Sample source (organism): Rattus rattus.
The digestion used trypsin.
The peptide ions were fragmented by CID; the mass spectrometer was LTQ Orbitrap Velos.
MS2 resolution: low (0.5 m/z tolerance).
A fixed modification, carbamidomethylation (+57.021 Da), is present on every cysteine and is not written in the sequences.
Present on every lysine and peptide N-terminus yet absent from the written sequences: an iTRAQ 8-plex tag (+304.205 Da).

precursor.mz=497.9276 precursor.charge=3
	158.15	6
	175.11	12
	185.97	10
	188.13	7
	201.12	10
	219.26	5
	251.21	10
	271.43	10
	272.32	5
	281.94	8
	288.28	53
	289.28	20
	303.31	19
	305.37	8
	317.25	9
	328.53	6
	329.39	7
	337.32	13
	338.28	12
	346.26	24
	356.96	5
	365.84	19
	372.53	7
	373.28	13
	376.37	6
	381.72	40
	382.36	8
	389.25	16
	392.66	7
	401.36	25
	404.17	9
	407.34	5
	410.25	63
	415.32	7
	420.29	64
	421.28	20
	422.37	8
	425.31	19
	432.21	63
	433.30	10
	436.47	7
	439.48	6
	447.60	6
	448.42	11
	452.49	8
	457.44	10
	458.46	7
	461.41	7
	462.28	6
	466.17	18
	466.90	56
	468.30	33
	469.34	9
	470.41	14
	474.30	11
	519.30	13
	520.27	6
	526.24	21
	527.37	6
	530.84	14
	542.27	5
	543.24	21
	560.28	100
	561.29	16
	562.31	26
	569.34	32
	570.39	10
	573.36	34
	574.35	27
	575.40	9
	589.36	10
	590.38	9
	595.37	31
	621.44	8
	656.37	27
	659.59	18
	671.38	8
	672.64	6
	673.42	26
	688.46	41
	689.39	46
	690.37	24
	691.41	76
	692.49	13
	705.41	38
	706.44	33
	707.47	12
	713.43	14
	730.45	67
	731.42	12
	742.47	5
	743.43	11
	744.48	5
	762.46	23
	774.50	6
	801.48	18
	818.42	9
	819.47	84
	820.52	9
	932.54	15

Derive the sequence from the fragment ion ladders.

The precursor has m/z 497.9276 and charge 3+, which gives a neutral mass of 1490.761 Da.

The y ladder begins at 19.018 (water plus a proton) and is read from the C-terminus:
y1 175.11: +156.09 = R
y2 303.31: +128.20 = Q
y3 432.21: +128.90 = E
y4 560.28: +128.07 = Q
y6 730.45: +170.17 = a gap that may be A + V, or G + L/I (this step gives no order)
y7 801.48: +71.03 = A
Last y ion to whole peptide (MH+): 690.29 = an open gap

The b series goes from the N-terminus, and its starting value is a proton (1.007):
b1 420.29: +419.28 = D with the terminal +304.21
b3 562.31: +142.02 = a mass that would fit A + A
b4 691.41: +129.10 = E
b5 762.46: +71.05 = A
b6 819.47: +57.01 = G
b7 932.54: +113.07 = L/I

Putting the steps together: D{142.02}EAGLQEQR. This is not a full sequence. Mass does not tell L from I, so L stands for either.

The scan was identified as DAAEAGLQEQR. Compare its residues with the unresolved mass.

AA weighs 142.074, for the gap of 142.02.
Its calculated mass is 1490.763 Da, and the precursor gives 1490.761.

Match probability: 0.99
Ion assignments: y4 = 560.28, b6 = 819.47, b4 = 691.41, y6 = 730.45, b1 = 420.29, y3 = 432.21, b6(2+) = 410.25, b7(2+) = 466.90, b5(2+) = 381.72, b9(2+) = 595.37, b3 = 562.31, y5 or b4-18 = 673.42, y7(2+) or b6-18(2+) = 401.36, b5 = 762.46, b1 13C = 421.28, y6(2+) = 365.84, y2 = 303.31, y7 = 801.48, b10(2+) = 659.59, y4 13C = 561.29, b7 = 932.54, b8(2+) = 530.84, y6-17 = 713.43, b4 13C = 692.49, y5(2+) = 337.32, y1 = 175.11, y6 13C = 731.42, y3 13C = 433.30, b6 13C = 820.52, y3-17 = 415.32, y1-17 = 158.15, y4-18 = 542.27